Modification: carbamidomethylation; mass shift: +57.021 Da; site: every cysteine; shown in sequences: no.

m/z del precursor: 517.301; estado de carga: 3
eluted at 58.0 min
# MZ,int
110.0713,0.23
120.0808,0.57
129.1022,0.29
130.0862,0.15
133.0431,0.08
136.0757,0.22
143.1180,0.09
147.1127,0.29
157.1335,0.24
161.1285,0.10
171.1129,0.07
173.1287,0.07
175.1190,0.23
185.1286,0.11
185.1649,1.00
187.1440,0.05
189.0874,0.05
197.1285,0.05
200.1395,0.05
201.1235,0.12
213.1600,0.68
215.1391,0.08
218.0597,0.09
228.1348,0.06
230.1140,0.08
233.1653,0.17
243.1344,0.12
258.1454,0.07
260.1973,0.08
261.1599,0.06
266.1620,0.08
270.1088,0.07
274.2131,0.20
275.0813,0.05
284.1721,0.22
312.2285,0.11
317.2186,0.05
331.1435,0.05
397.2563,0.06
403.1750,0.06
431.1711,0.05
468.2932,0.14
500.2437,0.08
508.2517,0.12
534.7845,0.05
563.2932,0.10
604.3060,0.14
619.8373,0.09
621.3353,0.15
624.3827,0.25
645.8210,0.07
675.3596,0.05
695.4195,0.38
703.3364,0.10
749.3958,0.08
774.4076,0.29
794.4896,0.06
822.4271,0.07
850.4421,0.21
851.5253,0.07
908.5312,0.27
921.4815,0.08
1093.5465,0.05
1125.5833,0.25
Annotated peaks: 185.1649 a_2+; 213.1600 b_2+; 695.4195 y_7+; 129.1022 y_1-H2O+; 147.1127 y_1+; 908.5312 y_10+; 1125.5833 y_12+; 624.3827 y_6+; 157.1335 internal-AI-CO; 110.0713 immonium H; 284.1721 y_2+; 130.0862 y_1-NH3+; 468.2932 y_4+; 312.2285 b_3+; 185.1286 internal-AI; 563.2932 y_12++; 143.1180 internal-IG-CO; 619.8373 y_13++; 218.0597 internal-GC; 133.0431 immonium C(cam); 266.1620 y_2-H2O+; 171.1129 internal-IG; 397.2563 y_3+; 228.1348 internal-GVA; 794.4896 y_8+; 275.0813 internal-GCG; 534.7845 y_11++; 331.1435 internal-IGC
Matches:
1) VLVIGCGGVAGVAIHK - 99%
Modifications: only the fixed ones
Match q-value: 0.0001
Species: Dehalobacter restrictus
Order taken from the database: V1-L2, G11-V12

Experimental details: The material is from Dehalobacter restrictus. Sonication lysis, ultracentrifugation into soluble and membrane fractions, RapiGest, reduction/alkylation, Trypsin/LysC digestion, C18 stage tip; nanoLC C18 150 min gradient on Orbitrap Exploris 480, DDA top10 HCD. The digest was prepared with trypsin. Instrument and fragmentation method: Orbitrap Exploris 480, HCD.